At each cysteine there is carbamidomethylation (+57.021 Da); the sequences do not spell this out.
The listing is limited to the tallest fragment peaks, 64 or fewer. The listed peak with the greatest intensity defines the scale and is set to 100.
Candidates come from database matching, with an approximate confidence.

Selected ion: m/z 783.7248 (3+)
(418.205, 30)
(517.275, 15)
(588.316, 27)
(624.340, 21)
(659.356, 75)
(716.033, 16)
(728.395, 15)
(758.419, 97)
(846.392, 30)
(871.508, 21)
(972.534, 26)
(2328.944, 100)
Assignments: y4 (418.205), y5 (517.275), y6 (588.316), y7 (659.356), y8 (758.419), y9 (871.508), y10 (972.534), b7 (728.395)
Ranking:
1) EASDLVLADDNFSTIVAAVGEGR [0.90]
PTMs: none; Molecular formula: C100H161N27O38; Calculated mass: 2348.1496 Da; Precursor error: +1.3 ppm; Backbone bonds with an ion: 8 of 22; Observed mass: 2348.153 Da; Order taken from the database: E1-L7, A8-S13, G20-R23

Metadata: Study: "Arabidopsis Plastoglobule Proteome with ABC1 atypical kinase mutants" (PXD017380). The specimen is from Arabidopsis thaliana. The sample: strain: Col-0; time: 2.5 weeks growth; medium: soil, 16 hour photoperiod. The enzyme used for digestion was trypsin. Run on Q Exactive.